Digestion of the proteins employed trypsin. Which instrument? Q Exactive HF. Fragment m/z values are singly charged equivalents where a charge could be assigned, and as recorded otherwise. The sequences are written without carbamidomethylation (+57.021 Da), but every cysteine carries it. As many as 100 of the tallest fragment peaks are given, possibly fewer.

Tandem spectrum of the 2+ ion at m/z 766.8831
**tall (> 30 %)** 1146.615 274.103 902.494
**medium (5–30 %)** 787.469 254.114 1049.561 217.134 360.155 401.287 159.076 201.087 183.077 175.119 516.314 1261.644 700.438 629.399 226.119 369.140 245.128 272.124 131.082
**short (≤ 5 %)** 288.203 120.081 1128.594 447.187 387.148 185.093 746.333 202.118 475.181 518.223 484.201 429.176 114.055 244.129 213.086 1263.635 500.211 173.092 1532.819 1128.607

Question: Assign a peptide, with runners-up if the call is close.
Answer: {"[+42.0106]-ASADPFDSALDLLR": 0.99}

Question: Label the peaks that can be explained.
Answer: {"y1 +R": 175.119, "y2 +L": 288.203, "y3 +L": 401.287, "y4 +D": 516.314, "y5 +L": 629.399, "y6 +A": 700.438, "y7 +S": 787.469, "y8 +D": 902.494, "y9 +F": 1049.561, "y10 +P": 1146.615, "y11 +D": 1261.644, "b1 +[+42.0106]-A": 114.055, "b2 +S": 201.087, "b3 +A": 272.124, "b4 +D": 387.148, "b5 +P": 484.201, "y10-H2O": 1128.607, "b2-H2O": 183.077, "b3-H2O": 254.114, "b4-H2O": 369.140, "a2": 173.092, "a3": 244.129, "int. SA-CO": 131.082, "int. SA": 159.076, "int. DP-CO": 185.093, "int. DP": 213.086, "int. PF-CO": 217.134, "int. PF": 245.128, "int. SAD": 274.103, "int. DPF": 360.155, "int. PFDS": 447.187, "int. DPFD": 475.181, "int. PFDSA": 518.223, "immonium F": 120.081}

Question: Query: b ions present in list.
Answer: b1, b2, b3, b4 and b5.

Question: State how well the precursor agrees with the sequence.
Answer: A theoretical m/z of 766.8832 puts the error at -0.1 ppm.

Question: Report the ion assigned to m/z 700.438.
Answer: m/z 700.438 corresponds to y6, i.e. the last 6 residues (ALDLLR), charge 1+.